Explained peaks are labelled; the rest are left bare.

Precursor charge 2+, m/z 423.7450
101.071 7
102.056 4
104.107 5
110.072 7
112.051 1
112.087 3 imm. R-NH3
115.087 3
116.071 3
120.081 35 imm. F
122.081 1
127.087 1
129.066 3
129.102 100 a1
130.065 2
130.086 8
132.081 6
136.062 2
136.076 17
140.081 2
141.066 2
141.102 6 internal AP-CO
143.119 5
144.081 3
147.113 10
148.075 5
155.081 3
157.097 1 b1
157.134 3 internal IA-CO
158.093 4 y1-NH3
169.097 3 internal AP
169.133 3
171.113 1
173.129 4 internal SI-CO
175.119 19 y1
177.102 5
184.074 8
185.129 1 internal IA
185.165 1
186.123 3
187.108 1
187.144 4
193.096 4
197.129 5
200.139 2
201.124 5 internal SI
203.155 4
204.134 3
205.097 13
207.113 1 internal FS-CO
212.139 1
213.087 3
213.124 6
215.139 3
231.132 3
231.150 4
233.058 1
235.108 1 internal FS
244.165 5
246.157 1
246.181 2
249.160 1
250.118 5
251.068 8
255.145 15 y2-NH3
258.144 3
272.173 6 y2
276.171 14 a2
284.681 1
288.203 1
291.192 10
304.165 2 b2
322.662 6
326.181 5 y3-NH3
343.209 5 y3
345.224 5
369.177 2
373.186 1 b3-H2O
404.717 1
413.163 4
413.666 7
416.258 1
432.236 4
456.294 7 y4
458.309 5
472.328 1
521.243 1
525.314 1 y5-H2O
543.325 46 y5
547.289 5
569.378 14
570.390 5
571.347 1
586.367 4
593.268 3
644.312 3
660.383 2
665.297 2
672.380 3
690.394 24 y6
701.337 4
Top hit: [Carbamidomethyl]-VFSIAPR - 85%
PTMs: carbamidomethylation on the N-terminus
Elemental formula: C39H63N11O10
Intensity explained: 51%
Bonds covered: 6 of 6
Source protein: Starch synthase, chloroplastic/amyloplastic (D9Q98_001920, A0A9D4TWM7)
Residues: 108-114
Organism: Chlorella vulgaris
Observed mass: 845.475 Da

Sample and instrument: Taxonomy: Chlorella vulgaris. Sample details: material: whole cells; treatment: spark discharge; extract: pellet; time: directly processed. Proteins were digested with trypsin. Mass spectrometer Q Exactive, fragmentation HCD.